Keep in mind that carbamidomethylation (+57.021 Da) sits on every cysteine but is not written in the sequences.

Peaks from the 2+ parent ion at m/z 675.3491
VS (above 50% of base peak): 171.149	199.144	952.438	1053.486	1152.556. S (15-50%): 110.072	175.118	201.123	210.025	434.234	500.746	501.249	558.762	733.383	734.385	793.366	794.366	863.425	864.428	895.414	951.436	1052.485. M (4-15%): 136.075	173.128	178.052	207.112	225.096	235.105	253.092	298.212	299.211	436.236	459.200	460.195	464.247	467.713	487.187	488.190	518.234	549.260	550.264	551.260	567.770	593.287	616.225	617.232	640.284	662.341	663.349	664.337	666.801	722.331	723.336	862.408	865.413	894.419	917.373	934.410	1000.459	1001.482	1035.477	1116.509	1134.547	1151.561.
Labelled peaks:
- 175.118: y1
- 464.247: y4
- 593.287: y5
- 722.331: y6
- 793.366: y7
- 894.419: y8
- 951.436: y9
- 1052.485: y10
- 1151.561: y11
- 199.144: b2
- 298.212: b3
- 934.410: y9-NH3
- 467.713: y9-NH3^2
- 518.234: y10-NH3^2
- 567.770: y11-NH3^2
- 171.149: a2
Possible peptides:
1. VVVTGTAEETTSR [confident]
Mods: none; Chemical formula: C55H96N16O23; Intensity explained: 32%; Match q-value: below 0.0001; Source protein: HicB family protein (RAM_32340, A0A9R0P249); Location: 75-87; Protein's organism: Amycolatopsis mediterranei; Residues the ladder does not order: T10-S12

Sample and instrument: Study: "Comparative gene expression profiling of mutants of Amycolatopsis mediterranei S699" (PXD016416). Taxon: Amycolatopsis mediterranei S699. The sample: material: cells. Proteins were cut into peptides with trypsin. Instrument for these spectra: Q Exactive.